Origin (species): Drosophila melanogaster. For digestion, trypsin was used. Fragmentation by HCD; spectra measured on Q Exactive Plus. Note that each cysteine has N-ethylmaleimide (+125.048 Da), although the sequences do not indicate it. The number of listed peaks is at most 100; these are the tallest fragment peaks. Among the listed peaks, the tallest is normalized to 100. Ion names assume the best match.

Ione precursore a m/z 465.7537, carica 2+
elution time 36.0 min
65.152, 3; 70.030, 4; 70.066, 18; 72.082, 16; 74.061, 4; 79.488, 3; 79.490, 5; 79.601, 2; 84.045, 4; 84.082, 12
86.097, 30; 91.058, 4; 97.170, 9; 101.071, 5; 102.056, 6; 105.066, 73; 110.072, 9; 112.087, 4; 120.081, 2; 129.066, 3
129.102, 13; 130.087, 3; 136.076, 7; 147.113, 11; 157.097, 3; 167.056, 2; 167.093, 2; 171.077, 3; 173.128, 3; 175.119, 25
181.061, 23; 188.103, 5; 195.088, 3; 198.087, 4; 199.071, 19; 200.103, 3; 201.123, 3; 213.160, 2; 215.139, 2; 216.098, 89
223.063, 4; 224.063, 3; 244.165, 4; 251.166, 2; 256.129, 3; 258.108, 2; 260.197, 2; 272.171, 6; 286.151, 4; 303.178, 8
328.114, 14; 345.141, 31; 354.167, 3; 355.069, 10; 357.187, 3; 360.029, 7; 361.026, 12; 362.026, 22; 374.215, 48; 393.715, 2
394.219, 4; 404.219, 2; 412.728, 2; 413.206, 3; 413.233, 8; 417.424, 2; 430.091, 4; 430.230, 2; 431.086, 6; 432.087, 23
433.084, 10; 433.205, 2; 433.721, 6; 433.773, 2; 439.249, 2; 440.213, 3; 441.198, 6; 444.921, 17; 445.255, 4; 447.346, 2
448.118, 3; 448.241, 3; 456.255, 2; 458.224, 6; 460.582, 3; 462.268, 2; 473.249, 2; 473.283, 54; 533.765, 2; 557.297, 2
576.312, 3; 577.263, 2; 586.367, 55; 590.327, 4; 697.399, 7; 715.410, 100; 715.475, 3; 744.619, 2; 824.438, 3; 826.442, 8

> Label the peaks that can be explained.
175.119 (y1), 303.178 (y2), 374.215 (y3), 473.283 (y4), 586.367 (y5), 715.410 (y6), 216.098 (b2), 345.141 (b3), 458.224 (b4), 557.297 (b5), 286.151 (y2-NH3), 357.187 (y3-NH3), 456.255 (y4-NH3), 697.399 (y6-H2O), 826.442 (y7-NH3), 413.233 (y7-H2O^2+), 198.087 (b2-H2O), 199.071 (b2-NH3), 328.114 (b3-NH3), 440.213 (b4-H2O), 441.198 (b4-NH3), 188.103 (a2), 430.230 (a4), 200.103 (internal AQ), 213.160 (internal LV), 258.108 (internal QE), 72.082 (Imm-V), 84.045 (Imm-E-H2O), 86.097 (Imm-L/I), 101.071 (Imm-Q), 102.056 (Imm-E), 112.087 (Imm-R-NH3)

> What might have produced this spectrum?
SQELVAQR
Estimated confidence: 99%

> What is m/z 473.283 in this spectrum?
m/z 473.283 corresponds to y4, i.e. the last 4 residues (VAQR), charge 1+.